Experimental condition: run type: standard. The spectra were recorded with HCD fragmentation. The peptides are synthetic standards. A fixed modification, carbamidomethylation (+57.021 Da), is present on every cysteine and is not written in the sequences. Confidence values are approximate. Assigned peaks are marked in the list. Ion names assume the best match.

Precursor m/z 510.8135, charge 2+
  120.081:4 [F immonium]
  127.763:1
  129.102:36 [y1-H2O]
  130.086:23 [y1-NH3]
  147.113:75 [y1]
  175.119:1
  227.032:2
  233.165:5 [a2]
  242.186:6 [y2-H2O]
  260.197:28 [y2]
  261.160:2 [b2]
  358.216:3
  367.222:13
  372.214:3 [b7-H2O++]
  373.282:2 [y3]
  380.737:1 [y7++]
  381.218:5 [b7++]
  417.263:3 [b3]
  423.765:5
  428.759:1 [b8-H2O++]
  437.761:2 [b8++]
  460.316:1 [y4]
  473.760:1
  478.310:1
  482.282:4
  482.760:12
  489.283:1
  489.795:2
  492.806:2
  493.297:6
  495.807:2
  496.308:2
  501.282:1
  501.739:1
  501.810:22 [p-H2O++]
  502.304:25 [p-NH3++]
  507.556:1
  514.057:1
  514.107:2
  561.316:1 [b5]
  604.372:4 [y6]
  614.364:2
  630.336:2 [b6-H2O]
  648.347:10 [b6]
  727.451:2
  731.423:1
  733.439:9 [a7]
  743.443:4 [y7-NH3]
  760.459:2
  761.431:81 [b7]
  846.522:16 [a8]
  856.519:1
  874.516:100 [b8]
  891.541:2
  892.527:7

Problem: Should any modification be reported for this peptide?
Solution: No, there is none to report.

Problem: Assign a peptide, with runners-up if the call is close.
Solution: FIRGSSLLK (very high)

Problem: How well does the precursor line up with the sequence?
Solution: The theoretical m/z is 510.8137, which gives an error of -0.3 ppm.